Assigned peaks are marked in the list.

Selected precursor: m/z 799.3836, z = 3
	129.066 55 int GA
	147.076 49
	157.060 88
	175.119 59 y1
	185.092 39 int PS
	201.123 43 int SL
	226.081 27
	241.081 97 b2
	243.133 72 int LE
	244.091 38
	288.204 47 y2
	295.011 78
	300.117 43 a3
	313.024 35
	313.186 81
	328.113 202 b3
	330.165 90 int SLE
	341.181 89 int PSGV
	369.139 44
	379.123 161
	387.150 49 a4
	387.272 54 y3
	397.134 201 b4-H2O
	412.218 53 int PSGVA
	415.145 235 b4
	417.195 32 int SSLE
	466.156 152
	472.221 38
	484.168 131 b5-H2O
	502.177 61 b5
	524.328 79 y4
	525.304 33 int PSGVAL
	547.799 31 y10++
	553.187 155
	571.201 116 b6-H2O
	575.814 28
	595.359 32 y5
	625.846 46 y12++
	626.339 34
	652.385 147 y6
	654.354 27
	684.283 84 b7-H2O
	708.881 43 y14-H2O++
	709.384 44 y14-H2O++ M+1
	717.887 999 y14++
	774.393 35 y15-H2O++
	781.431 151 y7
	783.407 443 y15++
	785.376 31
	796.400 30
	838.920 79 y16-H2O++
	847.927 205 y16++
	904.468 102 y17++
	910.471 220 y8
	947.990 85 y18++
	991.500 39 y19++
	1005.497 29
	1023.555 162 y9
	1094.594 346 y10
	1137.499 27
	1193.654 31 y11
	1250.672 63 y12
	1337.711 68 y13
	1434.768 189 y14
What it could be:
1) (-17.03)-QESSSSLEMPSGVALEEGAHVLR, probability 99%
PTMs: cyclisation to pyroglutamate on the N-terminus
Monoisotopic mass: 2395.1326 Da
Error: -1.5 ppm
Share of listed intensity explained: 83%
Backbone bonds with an ion: 21 of 22
Protein match: Trafficking protein particle complex subunit 10 (TRAPPC10, P48553)
Protein's organism: Homo sapiens
Observed mass: 2395.129 Da
Order not fixed by the main ion series: Q1-E2

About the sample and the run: Taxonomy: Homo sapiens. The protein sample was treated with trypsin for digestion. The peptide ions were fragmented by HCD.